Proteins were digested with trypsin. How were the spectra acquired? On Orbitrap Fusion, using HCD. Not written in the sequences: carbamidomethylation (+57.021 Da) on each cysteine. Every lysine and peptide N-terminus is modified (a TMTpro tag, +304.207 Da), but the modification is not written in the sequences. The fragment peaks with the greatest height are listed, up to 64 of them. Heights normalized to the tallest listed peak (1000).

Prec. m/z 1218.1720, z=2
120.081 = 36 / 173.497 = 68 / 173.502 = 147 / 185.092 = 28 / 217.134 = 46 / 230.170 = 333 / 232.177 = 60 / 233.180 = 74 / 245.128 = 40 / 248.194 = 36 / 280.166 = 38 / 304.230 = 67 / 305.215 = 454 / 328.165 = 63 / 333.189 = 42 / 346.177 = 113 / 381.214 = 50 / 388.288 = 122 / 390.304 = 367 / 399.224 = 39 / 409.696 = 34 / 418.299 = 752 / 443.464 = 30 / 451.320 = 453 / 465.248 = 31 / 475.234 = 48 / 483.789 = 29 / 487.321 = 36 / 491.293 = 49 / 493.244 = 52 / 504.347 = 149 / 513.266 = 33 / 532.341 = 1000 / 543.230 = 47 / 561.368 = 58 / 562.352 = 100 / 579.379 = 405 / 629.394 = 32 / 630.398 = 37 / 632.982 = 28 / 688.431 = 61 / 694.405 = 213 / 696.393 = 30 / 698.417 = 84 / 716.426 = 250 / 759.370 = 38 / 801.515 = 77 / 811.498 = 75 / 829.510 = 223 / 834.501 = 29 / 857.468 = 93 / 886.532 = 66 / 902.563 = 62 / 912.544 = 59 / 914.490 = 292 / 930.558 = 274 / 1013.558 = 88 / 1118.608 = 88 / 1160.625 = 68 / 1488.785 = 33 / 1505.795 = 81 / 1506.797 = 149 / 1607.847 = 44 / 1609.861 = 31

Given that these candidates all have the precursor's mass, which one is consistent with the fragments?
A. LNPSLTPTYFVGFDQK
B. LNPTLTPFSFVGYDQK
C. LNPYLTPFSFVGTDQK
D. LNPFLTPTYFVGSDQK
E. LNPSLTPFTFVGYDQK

Selected: E, LNPSLTPFTFVGYDQK.

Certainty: 99%
Fragment matches: 532.341 b2 | 418.299 b1 | 305.215 tag ion | 451.320 y1 | 579.379 y2 | 390.304 a1 | 914.490 y5 | 930.558 b6 | 716.426 b4 | 829.510 b5 | 694.405 y3 | 504.347 a2 | 346.177 int TPF | 562.352 y2-17 | 857.468 y4 | 1013.558 y6 | 698.417 b4-18 | 1505.795 y10 | 801.515 a5 | 811.498 b5-18 | 1160.625 y7 | 328.165 int TPF-18 | 902.563 a6 | 688.431 a4 | 912.544 b6-18 | 561.368 y2-18 | 493.244 int PFTF | 217.134 int PF-28 | 245.128 int PF | 399.224 int PSLT | 120.081 imm. F | 629.394 b3 | 185.092 int PS